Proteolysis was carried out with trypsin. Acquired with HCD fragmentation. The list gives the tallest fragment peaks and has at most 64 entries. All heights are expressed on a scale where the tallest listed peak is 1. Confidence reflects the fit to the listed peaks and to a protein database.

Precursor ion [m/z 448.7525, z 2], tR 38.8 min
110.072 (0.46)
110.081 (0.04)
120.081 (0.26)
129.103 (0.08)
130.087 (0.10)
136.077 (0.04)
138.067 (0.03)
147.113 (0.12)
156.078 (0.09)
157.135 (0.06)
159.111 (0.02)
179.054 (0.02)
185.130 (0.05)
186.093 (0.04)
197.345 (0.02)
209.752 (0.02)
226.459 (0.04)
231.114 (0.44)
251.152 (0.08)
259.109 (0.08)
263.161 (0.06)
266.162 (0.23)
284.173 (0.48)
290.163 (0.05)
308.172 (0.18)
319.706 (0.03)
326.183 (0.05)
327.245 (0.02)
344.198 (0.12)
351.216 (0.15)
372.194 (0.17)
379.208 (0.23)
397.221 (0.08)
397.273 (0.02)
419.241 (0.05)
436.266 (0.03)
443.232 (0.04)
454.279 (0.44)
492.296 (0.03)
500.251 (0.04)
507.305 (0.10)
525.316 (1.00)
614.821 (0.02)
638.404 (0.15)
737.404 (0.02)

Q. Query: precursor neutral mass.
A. A neutral mass of 895.490 Da follows from (m/z − 1.00728) × 2.

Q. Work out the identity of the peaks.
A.
110.072	imm(H)
120.081	imm(F)
129.103	y1-H2O
130.087	y1-NH3
147.113	y1
157.135	IA-CO internal
185.130	IA internal
231.114	a2
251.152	LH internal
259.109	b2
263.161	y5++
266.162	y2-H2O
284.173	y2
308.172	GLH internal
319.706	y6++
344.198	a3
372.194	b3
379.208	AGLH internal
436.266	y4-H2O
443.232	b4
454.279	y4
500.251	b5
525.316	y5
638.404	y6

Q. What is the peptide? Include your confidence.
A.
#1 [-17.0265]-QFIAGLHK, firm, 99%

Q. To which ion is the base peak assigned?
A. For m/z 525.316, the assignment is y5: the last 5 residues (AGLHK), charge 1+.